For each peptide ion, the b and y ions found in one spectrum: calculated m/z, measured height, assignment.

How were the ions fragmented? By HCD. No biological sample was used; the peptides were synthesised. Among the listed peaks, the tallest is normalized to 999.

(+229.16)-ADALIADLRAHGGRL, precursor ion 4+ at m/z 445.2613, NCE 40
[
* m/z: 270.156 i: 30 ion: y5^2
* m/z: 293.847 i: 10 ion: y8^3
* m/z: 301.207 i: 60 ion: b1
* m/z: 305.675 i: 20 ion: y6^2
* m/z: 383.725 i: 799 ion: y7^2
* m/z: 402.246 i: 110 ion: y4
* m/z: 416.234 i: 999 ion: b2
* m/z: 431.258 i: 10 ion: y12^3
* m/z: 440.267 i: 739 ion: y8^2
* m/z: 487.271 i: 979 ion: b3
* m/z: 497.781 i: 100 ion: y9^2
* m/z: 533.299 i: 350 ion: y10^2
* m/z: 539.305 i: 70 ion: y5
* m/z: 589.841 i: 100 ion: y11^2
* m/z: 600.355 i: 410 ion: b4
* m/z: 610.342 i: 120 ion: y6
* m/z: 713.440 i: 20 ion: b5
]

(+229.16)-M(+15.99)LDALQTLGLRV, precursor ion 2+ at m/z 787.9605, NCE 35
[
* m/z: 274.187 i: 80 ion: y2
* m/z: 377.206 i: 280 ion: b1
* m/z: 387.271 i: 40 ion: y3
* m/z: 444.293 i: 150 ion: y4
* m/z: 490.290 i: 50 ion: b2
* m/z: 543.319 i: 10 ion: y10^2
* m/z: 557.377 i: 150 ion: y5
* m/z: 605.317 i: 240 ion: b3
* m/z: 658.425 i: 140 ion: y6
* m/z: 676.354 i: 150 ion: b4
* m/z: 729.421 i: 90 ion: b11^2
* m/z: 786.483 i: 150 ion: y7
* m/z: 789.438 i: 130 ion: b5
* m/z: 899.567 i: 130 ion: y8
* m/z: 917.496 i: 70 ion: b6
* m/z: 970.604 i: 999 ion: y9
* m/z: 1018.544 i: 60 ion: b7
* m/z: 1085.631 i: 280 ion: y10
* m/z: 1131.628 i: 20 ion: b8
* m/z: 1188.650 i: 30 ion: b9
* m/z: 1198.715 i: 300 ion: y11
]

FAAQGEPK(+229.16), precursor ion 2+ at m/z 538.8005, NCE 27
[
* m/z: 219.113 i: 140 ion: b2
* m/z: 290.150 i: 90 ion: b3
* m/z: 376.276 i: 40 ion: y1
* m/z: 394.229 i: 100 ion: y5^2
* m/z: 418.208 i: 120 ion: b4
* m/z: 429.748 i: 150 ion: y6^2
* m/z: 465.266 i: 30 ion: y7^2
* m/z: 473.328 i: 999 ion: y2
* m/z: 602.371 i: 80 ion: y3
* m/z: 604.273 i: 140 ion: b6
* m/z: 659.393 i: 470 ion: y4
* m/z: 787.451 i: 80 ion: y5
* m/z: 858.488 i: 40 ion: y6
]

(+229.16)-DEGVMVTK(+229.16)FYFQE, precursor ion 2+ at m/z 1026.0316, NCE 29
[
* m/z: 276.119 i: 50 ion: y2
* m/z: 345.197 i: 300 ion: b1
* m/z: 423.187 i: 70 ion: y3
* m/z: 474.240 i: 230 ion: b2
* m/z: 531.261 i: 160 ion: b3
* m/z: 630.330 i: 280 ion: b4
* m/z: 659.876 i: 370 ion: b8^2
* m/z: 733.410 i: 639 ion: b9^2
* m/z: 761.370 i: 200 ion: b5
* m/z: 814.942 i: 829 ion: b10^2
* m/z: 860.439 i: 240 ion: b6
* m/z: 888.476 i: 749 ion: b11^2
* m/z: 952.505 i: 999 ion: b12^2
* m/z: 961.486 i: 210 ion: b7
* m/z: 1090.577 i: 110 ion: y6
* m/z: 1191.625 i: 240 ion: y7
* m/z: 1290.693 i: 120 ion: y8
* m/z: 1421.734 i: 110 ion: y9
* m/z: 1465.812 i: 40 ion: b9
* m/z: 1577.823 i: 60 ion: y11
* m/z: 1706.866 i: 60 ion: y12
]

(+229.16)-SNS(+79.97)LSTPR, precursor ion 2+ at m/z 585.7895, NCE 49
[
* m/z: 175.119 i: 999 ion: y1
* m/z: 272.172 i: 849 ion: y2
* m/z: 317.202 i: 450 ion: b1
* m/z: 373.219 i: 120 ion: y3
* m/z: 431.245 i: 529 ion: b2
* m/z: 460.251 i: 160 ion: y4
* m/z: 573.336 i: 150 ion: y5
]

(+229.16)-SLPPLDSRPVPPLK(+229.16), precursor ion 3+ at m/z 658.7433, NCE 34
[
* m/z: 317.202 i: 70 ion: b1
* m/z: 342.236 i: 80 ion: y4^2
* m/z: 376.276 i: 30 ion: y1
* m/z: 430.286 i: 210 ion: b2
* m/z: 527.339 i: 10 ion: b3
* m/z: 548.322 i: 150 ion: b8^2
* m/z: 561.863 i: 999 ion: y8^2
* m/z: 586.413 i: 30 ion: y3
* m/z: 619.377 i: 10 ion: y9^2
* m/z: 646.382 i: 20 ion: b10^2
* m/z: 683.465 i: 190 ion: y4
* m/z: 724.445 i: 20 ion: y11^2
* m/z: 737.476 i: 20 ion: b5
* m/z: 772.972 i: 180 ion: y12^2
* m/z: 799.977 i: 20 ion: b13^2
* m/z: 829.514 i: 30 ion: y13^2
* m/z: 852.503 i: 260 ion: b6
* m/z: 879.586 i: 60 ion: y6
]

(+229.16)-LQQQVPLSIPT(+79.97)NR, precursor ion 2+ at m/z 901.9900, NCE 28
[
* m/z: 175.119 i: 240 ion: y1
* m/z: 289.162 i: 639 ion: y2
* m/z: 343.254 i: 380 ion: b1
* m/z: 471.313 i: 240 ion: b2
* m/z: 567.229 i: 240 ion: y4
* m/z: 599.371 i: 130 ion: b3
* m/z: 727.430 i: 350 ion: b4
* m/z: 767.345 i: 60 ion: y6
* m/z: 826.498 i: 999 ion: b5
* m/z: 977.482 i: 160 ion: y8
* m/z: 1036.635 i: 130 ion: b7
* m/z: 1123.667 i: 260 ion: b8
* m/z: 1236.751 i: 549 ion: b9
]

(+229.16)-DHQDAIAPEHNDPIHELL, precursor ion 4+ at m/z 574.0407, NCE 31
[
* m/z: 132.102 i: 120 ion: y1
* m/z: 241.632 i: 90 ion: b2^2
* m/z: 245.186 i: 90 ion: y2
* m/z: 305.661 i: 280 ion: b3^2
* m/z: 345.197 i: 210 ion: b1
* m/z: 363.174 i: 999 ion: b4^2
* m/z: 374.229 i: 10 ion: y3
* m/z: 398.693 i: 909 ion: b5^2
* m/z: 448.556 i: 50 ion: b10^3
* m/z: 455.235 i: 260 ion: b6^2
* m/z: 482.256 i: 549 ion: b2
* m/z: 486.571 i: 20 ion: b11^3
* m/z: 490.754 i: 230 ion: b7^2
* m/z: 511.287 i: 110 ion: y4
* m/z: 524.913 i: 380 ion: b12^3
* m/z: 544.280 i: 30 ion: y9^2
* m/z: 557.264 i: 150 ion: b13^3
* m/z: 603.801 i: 50 ion: b9^2
* m/z: 610.315 i: 20 ion: b3
* m/z: 624.372 i: 20 ion: y5
* m/z: 657.328 i: 60 ion: y11^2
* m/z: 692.846 i: 30 ion: y12^2
* m/z: 721.424 i: 80 ion: y6
* m/z: 725.342 i: 60 ion: b4
* m/z: 729.352 i: 30 ion: b11^2
* m/z: 786.866 i: 210 ion: b12^2
* m/z: 796.379 i: 100 ion: b5
* m/z: 835.392 i: 90 ion: b13^2
* m/z: 891.934 i: 70 ion: b14^2
* m/z: 909.463 i: 80 ion: b6
* m/z: 980.500 i: 80 ion: b7
]

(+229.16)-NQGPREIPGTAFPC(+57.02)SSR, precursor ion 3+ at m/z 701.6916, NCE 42
[
* m/z: 175.119 i: 909 ion: y1
* m/z: 255.110 i: 40 ion: y4^2
* m/z: 262.151 i: 200 ion: y2
* m/z: 303.637 i: 170 ion: y5^2
* m/z: 344.213 i: 549 ion: b1
* m/z: 349.183 i: 270 ion: y3
* m/z: 377.171 i: 40 ion: y6^2
* m/z: 391.727 i: 829 ion: b5^2
* m/z: 456.248 i: 619 ion: b6^2
* m/z: 472.272 i: 569 ion: b2
* m/z: 509.214 i: 170 ion: y4
* m/z: 512.790 i: 310 ion: b7^2
* m/z: 529.293 i: 829 ion: b3
* m/z: 540.251 i: 30 ion: y10^2
* m/z: 561.317 i: 40 ion: b8^2
* m/z: 589.828 i: 260 ion: b9^2
* m/z: 606.266 i: 999 ion: y5
* m/z: 626.346 i: 539 ion: b4
* m/z: 640.351 i: 739 ion: b10^2
* m/z: 675.870 i: 799 ion: b11^2
* m/z: 749.404 i: 240 ion: b12^2
* m/z: 753.335 i: 290 ion: y6
* m/z: 787.891 i: 50 ion: y14^2
* m/z: 816.402 i: 70 ion: y15^2
* m/z: 824.372 i: 190 ion: y7
* m/z: 880.431 i: 60 ion: y16^2
* m/z: 911.490 i: 50 ion: b6
* m/z: 925.420 i: 110 ion: y8
* m/z: 964.978 i: 80 ion: b16^2
* m/z: 982.441 i: 260 ion: y9
* m/z: 1024.574 i: 50 ion: b7
* m/z: 1079.494 i: 879 ion: y10
* m/z: 1192.578 i: 120 ion: y11
* m/z: 1279.696 i: 50 ion: b10
* m/z: 1321.620 i: 70 ion: y12
* m/z: 1350.733 i: 50 ion: b11
]